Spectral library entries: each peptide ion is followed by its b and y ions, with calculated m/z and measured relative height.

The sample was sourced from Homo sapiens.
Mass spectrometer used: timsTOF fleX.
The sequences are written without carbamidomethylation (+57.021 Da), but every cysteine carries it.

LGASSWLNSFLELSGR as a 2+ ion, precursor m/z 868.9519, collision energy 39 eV
m=416.214;h=0.023 b5
m=602.293;h=0.024 b6
m=715.377;h=0.006 b7
m=821.452;h=0.005 y7
m=829.420;h=0.013 b8
m=908.484;h=0.020 y8
m=916.452;h=0.011 b9
m=1022.527;h=1.000 y9
m=1063.521;h=0.046 b10
m=1135.611;h=0.083 y10
m=1176.605;h=0.017 b11
m=1321.690;h=0.023 y11

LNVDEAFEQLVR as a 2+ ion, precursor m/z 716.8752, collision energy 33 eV
m=789.378;h=0.064 b7
m=862.478;h=1.000 y7
m=991.521;h=0.599 y8
m=1046.479;h=0.204 b9
m=1106.548;h=0.210 y9
m=1205.616;h=0.363 y10

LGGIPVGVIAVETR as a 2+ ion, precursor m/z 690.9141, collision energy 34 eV
m=806.513;h=0.030 b9
m=844.489;h=0.079 y8
m=877.551;h=0.077 b10
m=943.557;h=0.699 y9
m=976.619;h=0.159 b11
m=1040.610;h=1.000 y10

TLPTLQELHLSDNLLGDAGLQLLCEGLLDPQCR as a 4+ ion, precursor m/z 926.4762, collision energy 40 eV
m=737.363;h=0.765 y12²⁺
m=788.372;h=0.676 y6
m=844.965;h=0.265 b15²⁺
m=873.475;h=0.363 b16²⁺
m=896.509;h=0.098 b8
m=901.456;h=0.294 y7
m=930.989;h=0.755 b17²⁺
m=958.477;h=1.000 y8
m=966.507;h=0.304 b18²⁺
m=995.018;h=0.137 b19²⁺
m=1007.988;h=0.686 y18²⁺
m=1064.530;h=0.618 y19²⁺
m=1115.589;h=0.098 b21²⁺
m=1172.131;h=0.539 b22²⁺
m=1228.673;h=0.098 b23²⁺
m=1233.684;h=0.216 b11

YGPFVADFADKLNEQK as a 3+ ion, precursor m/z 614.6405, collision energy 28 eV
m=689.354;h=0.414 y12²⁺
m=839.925;h=1.000 y15²⁺
m=874.463;h=0.387 y7
m=945.500;h=0.099 y8
m=1092.568;h=0.243 y9

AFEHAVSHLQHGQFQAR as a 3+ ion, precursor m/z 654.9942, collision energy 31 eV
m=654.831;h=0.452 y11²⁺
m=859.413;h=0.301 b15²⁺
m=872.935;h=1.000 y15²⁺
m=879.411;h=0.630 b8
m=894.932;h=0.767 b16²⁺
m=971.481;h=0.726 y8
m=992.495;h=0.781 b9
m=1084.565;h=0.151 y9
m=1120.553;h=0.384 b10

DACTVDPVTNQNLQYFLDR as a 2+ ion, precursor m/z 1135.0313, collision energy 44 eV
m=858.366;h=0.393 b8
m=954.504;h=0.554 y7
m=959.414;h=1.000 b9
m=1068.547;h=0.875 y8
m=1073.457;h=0.428 b10
m=1310.649;h=0.393 y10

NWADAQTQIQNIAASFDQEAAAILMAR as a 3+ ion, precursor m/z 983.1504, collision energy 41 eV
m=686.289;h=0.118 b6
m=816.476;h=0.473 y8
m=896.457;h=0.129 y17²⁺
m=915.396;h=0.237 b8
m=945.519;h=0.527 y9
m=960.486;h=0.559 y18²⁺
m=1017.028;h=0.516 y19²⁺
m=1028.480;h=1.000 b9
m=1073.577;h=0.301 y10
m=1131.581;h=0.129 y21²⁺
m=1188.604;h=0.709 y11
m=1422.705;h=0.376 y13

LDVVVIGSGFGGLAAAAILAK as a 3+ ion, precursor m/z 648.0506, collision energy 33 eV
m=639.408;h=0.260 b6
m=841.551;h=0.500 y9
m=898.572;h=1.000 y10
m=955.594;h=0.212 y11
m=987.551;h=0.231 b10
m=1101.594;h=0.481 b12
m=1102.662;h=0.346 y12

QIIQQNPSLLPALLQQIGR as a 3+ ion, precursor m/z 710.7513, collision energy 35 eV
m=827.510;h=0.219 y7
m=898.547;h=0.041 y8
m=909.479;h=0.341 b8
m=995.600;h=1.000 y9
m=1022.563;h=0.333 b9
m=1108.684;h=0.044 y10
m=1135.647;h=0.196 b10
m=1405.853;h=0.233 y13